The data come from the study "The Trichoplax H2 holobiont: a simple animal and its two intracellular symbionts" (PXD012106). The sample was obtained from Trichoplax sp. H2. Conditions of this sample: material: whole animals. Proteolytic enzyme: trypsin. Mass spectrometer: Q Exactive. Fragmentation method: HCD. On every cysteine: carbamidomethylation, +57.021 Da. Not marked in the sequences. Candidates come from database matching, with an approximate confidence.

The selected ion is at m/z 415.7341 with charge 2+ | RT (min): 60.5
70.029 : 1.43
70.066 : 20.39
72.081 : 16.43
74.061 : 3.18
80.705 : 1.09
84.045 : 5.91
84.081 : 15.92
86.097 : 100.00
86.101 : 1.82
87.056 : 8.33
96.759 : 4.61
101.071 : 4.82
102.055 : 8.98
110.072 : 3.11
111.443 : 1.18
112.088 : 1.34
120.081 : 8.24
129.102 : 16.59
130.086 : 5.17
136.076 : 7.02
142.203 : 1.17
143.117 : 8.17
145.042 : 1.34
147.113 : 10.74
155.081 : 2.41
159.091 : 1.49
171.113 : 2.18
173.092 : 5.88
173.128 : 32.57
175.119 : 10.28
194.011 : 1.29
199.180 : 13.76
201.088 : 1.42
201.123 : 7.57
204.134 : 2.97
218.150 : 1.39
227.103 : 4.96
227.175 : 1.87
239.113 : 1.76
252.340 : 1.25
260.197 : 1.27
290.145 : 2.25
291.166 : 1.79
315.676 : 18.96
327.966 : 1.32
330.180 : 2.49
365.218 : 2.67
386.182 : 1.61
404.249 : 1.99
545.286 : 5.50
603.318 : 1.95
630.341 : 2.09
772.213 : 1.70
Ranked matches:
- TVPEISGK [0.99]
Modified residues: none; Elemental formula: C36H63N9O13; Monoisotopic mass: 829.4545 Da; Mass error: -1.1 ppm; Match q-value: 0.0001; Source protein: SCP domain-containing protein (TRIADDRAFT_63799, B3RTD2); Protein positions: 468-475; Observed mass: 829.454 Da; Order taken from the database: T1-V2, P3-E4
Matched peaks:
70.029 : 1.43 [unknown]
70.066 : 20.39 [imm P]
72.081 : 16.43 [imm V]
74.061 : 3.18 [a1]
80.705 : 1.09 [unknown]
84.045 : 5.91 [imm E-H2O]
84.081 : 15.92 [imm K-NH3]
86.097 : 100.00 [imm L/I]
86.101 : 1.82 [unknown]
87.056 : 8.33 [unknown]
96.759 : 4.61 [unknown]
101.071 : 4.82 [unknown]
102.055 : 8.98 [imm E]
110.072 : 3.11 [unknown]
111.443 : 1.18 [unknown]
112.088 : 1.34 [unknown]
120.081 : 8.24 [unknown]
129.102 : 16.59 [y1-H2O]
130.086 : 5.17 [y1-NH3]
136.076 : 7.02 [unknown]
142.203 : 1.17 [unknown]
143.117 : 8.17 [unknown]
145.042 : 1.34 [unknown]
147.113 : 10.74 [y1]
155.081 : 2.41 [unknown]
159.091 : 1.49 [unknown]
171.113 : 2.18 [unknown]
173.092 : 5.88 [unknown]
173.128 : 32.57 [a2]
175.119 : 10.28 [unknown]
194.011 : 1.29 [unknown]
199.180 : 13.76 [unknown]
201.088 : 1.42 [unknown]
201.123 : 7.57 [b2]
204.134 : 2.97 [y2]
218.150 : 1.39 [unknown]
227.103 : 4.96 [int PE]
227.175 : 1.87 [unknown]
239.113 : 1.76 [unknown]
252.340 : 1.25 [unknown]
260.197 : 1.27 [unknown]
290.145 : 2.25 [unknown]
291.166 : 1.79 [y3]
315.676 : 18.96 [y6++]
327.966 : 1.32 [unknown]
330.180 : 2.49 [unknown]
365.218 : 2.67 [unknown]
386.182 : 1.61 [unknown]
404.249 : 1.99 [y4]
545.286 : 5.50 [unknown]
603.318 : 1.95 [unknown]
630.341 : 2.09 [y6]
772.213 : 1.70 [unknown]